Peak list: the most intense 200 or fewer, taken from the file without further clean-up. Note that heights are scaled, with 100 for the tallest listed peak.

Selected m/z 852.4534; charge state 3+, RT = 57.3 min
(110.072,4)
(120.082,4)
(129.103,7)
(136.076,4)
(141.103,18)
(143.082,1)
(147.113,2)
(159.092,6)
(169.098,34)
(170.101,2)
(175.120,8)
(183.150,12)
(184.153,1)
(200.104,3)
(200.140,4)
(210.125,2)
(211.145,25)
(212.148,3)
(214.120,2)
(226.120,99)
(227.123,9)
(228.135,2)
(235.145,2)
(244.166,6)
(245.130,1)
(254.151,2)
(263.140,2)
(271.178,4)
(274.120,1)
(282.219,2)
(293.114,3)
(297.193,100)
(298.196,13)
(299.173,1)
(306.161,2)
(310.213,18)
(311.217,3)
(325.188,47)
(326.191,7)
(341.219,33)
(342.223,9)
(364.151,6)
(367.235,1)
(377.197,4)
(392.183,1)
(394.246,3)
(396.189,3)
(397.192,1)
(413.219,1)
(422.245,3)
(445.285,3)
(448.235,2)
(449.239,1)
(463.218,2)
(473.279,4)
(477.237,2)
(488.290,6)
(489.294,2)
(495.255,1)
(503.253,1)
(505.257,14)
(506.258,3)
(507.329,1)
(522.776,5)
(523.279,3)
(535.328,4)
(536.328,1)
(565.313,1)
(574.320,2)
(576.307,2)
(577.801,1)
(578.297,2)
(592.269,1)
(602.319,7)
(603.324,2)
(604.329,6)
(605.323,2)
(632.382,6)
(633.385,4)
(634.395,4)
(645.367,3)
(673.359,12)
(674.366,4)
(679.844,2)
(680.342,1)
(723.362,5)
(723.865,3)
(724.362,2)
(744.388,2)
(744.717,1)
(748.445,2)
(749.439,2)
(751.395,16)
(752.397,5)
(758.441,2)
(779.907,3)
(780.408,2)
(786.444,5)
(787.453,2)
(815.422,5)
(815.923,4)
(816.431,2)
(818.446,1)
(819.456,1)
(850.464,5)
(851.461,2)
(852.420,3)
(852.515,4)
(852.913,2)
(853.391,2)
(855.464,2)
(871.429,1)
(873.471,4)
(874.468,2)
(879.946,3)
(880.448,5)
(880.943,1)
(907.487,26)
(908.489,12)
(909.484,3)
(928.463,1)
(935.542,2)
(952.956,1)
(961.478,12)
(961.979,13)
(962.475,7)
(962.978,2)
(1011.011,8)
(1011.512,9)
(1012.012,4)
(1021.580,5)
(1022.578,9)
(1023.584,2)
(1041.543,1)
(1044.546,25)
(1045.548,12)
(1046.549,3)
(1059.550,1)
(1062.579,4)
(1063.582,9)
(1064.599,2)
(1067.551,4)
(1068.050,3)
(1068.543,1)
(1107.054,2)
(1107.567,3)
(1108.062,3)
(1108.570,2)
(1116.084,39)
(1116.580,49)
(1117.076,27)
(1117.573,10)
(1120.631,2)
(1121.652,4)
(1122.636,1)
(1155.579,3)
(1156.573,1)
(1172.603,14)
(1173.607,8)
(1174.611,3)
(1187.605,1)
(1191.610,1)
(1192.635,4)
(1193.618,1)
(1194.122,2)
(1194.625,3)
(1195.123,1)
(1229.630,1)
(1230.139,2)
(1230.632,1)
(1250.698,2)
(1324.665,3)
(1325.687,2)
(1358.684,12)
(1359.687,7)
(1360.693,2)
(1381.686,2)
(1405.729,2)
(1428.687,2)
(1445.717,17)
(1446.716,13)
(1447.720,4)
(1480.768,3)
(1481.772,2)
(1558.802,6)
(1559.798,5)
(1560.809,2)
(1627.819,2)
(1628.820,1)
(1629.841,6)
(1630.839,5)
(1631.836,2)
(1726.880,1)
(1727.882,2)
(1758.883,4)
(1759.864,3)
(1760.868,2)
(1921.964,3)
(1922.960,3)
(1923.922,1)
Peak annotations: a4 = 297.19; b3 = 226.12; y20++ 13C = 1116.58; b4 = 325.19; y20++ = 1116.08; b2 = 169.10; y20++ 13C2 = 1117.08; y9 = 907.49; int PL = 211.15; y10 = 1044.55; a2 = 141.10; int VPL = 310.21; y13 = 1445.72; y7 = 751.40; y5 = 505.26; y11 = 1172.60; a4 13C = 298.20; y13 13C = 1446.72; y17++ 13C = 961.98; y17++ = 961.48; int PLVYEA = 673.36; y10 13C = 1045.55; int PL-CO = 183.15; y12 = 1358.68; y9 13C = 908.49; y20++ 13C3 = 1117.57; y18++ 13C = 1011.51; b3 13C = 227.12; y1 = 175.12; y11 13C = 1173.61; y18++ = 1011.01; b4 13C = 326.19; int PLVYE = 602.32; y17++ 13C2 = 962.48; y12 13C = 1359.69; y6 = 604.33; y15 = 1629.84; y14 = 1558.80; int YEA = 364.15; Imm-W = 159.09; y14 13C = 1559.80; y13++ = 723.36; y10++ = 522.78; y15 13C = 1630.84; y7 13C = 752.40; y15++ = 815.42; y8 = 850.46; y16++ 13C = 880.45; int PLVY = 473.28; y18++ 13C2 = 1012.01; y13 13C2 = 1447.72; int PLVYEA 13C = 674.37; y19++ = 1067.55; Imm-Y = 136.08; b6 = 535.33; y15++ 13C = 815.92; y16 = 1758.88; Imm-H = 110.07; Imm-F = 120.08; y3 = 377.20; y20-NH3++ 13C = 1108.06; y20-NH3++ = 1107.57; y10 13C2 = 1046.55; y11 13C2 = 1174.61; y16++ = 879.95; a5 = 394.25; y14++ = 779.91; int GAA = 200.10; y10++ 13C = 523.28; y19++ 13C = 1068.05; int VPL 13C = 311.22; int PL 13C = 212.15; b5 = 422.25; y13++ 13C = 723.87; y9 13C2 = 909.48; int YE = 293.11; y11-NH3 = 1155.58; y5 13C = 506.26; b2 13C = 170.10; int VYEA = 463.22; int PLVYE 13C = 603.32; y14++ 13C = 780.41; y15++ 13C2 = 816.43; y12 13C2 = 1360.69; int VY = 263.14; y14 13C2 = 1560.81; y4 = 448.24; y8 13C = 851.46; y2 = 306.16; int GVP = 254.15; y17++ 13C3 = 962.98; int AGV = 228.14; y13-NH3 = 1428.69; y15 13C2 = 1631.84; y13++ 13C2 = 724.36; y11-NH3++ = 578.30; int YEAL = 477.24; y12++ = 679.84; int VY-CO = 235.15; y20-NH3++ 13C2 = 1108.57; a6 = 507.33; y12++ 13C = 680.34; int SW = 274.12; y19++ 13C2 = 1068.54; y16++ 13C2 = 880.94; y17-NH3++ = 952.96; int VYE = 392.18; y11-NH3 13C = 1156.57; y16-NH3++ = 871.43; int GVPL = 367.24; int AA = 143.08; int VGAA = 299.17; b6 13C = 536.33; int PL-CO 13C = 184.15; y4 13C = 449.24
Top candidate: PAGVPLVYEALSWQHGVFVGAAMR
ID confidence: very strong, 99%
Elemental formula: C119H179N31O30S
Mass error: +8.9 ppm
Matched intensity: 80%
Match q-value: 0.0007
Protein: Phosphoenolpyruvate carboxykinase, cytosolic [GTP] (PCK1, P35558)
Precursor neutral mass: 2554.338 Da
Order not fixed by the main ion series: P1-A2

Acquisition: The origin of the sample is Homo sapiens. Proteins were digested with trypsin. Fragmentation by HCD; spectra measured on Q Exactive.